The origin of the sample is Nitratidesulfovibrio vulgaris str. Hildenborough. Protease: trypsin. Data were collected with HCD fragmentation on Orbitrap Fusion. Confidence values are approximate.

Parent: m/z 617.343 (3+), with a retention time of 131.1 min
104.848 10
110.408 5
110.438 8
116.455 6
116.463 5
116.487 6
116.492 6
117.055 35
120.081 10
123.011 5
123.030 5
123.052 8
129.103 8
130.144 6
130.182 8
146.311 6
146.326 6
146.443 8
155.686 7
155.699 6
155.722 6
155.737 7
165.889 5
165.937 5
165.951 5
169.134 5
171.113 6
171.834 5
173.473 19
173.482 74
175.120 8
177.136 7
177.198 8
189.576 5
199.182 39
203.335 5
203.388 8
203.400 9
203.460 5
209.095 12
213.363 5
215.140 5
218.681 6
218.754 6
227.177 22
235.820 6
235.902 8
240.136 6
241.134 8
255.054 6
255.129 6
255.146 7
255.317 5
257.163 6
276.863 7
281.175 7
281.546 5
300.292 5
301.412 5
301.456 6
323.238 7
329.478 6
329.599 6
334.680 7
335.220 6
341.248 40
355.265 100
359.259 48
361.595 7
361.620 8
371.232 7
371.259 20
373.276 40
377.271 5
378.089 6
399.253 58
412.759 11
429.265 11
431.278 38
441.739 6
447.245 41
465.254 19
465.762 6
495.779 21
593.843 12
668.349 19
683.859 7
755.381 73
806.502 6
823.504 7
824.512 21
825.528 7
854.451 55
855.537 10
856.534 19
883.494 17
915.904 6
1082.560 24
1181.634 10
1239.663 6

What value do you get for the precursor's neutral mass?
With 1.00728 as the proton mass, (m/z − 1.00728) × 3 = 1849.007 Da.

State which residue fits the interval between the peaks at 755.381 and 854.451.
The step is 99.070; valine (V) has residue mass 99.068 and matches it.

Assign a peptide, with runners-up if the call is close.
LLGSLGAGVDIVSGGELHR [0.99]

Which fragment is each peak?
mz,ion
175.12,y1
668.35,y6
334.68,y6^2
755.38,y7
854.45,y8
1082.56,y10
1181.63,y11
683.86,y14^2
227.18,b2
371.23,b4
883.49,b10
199.18,a2

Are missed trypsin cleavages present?
Count: 0.

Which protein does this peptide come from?
Diaminopimelate decarboxylase (lysA-1, Q72BI9), residues 70 to 88.

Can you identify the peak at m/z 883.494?
Assignment for m/z 883.494: b10, i.e. the first 10 residues (LLGSLGAGVD), charge 1+.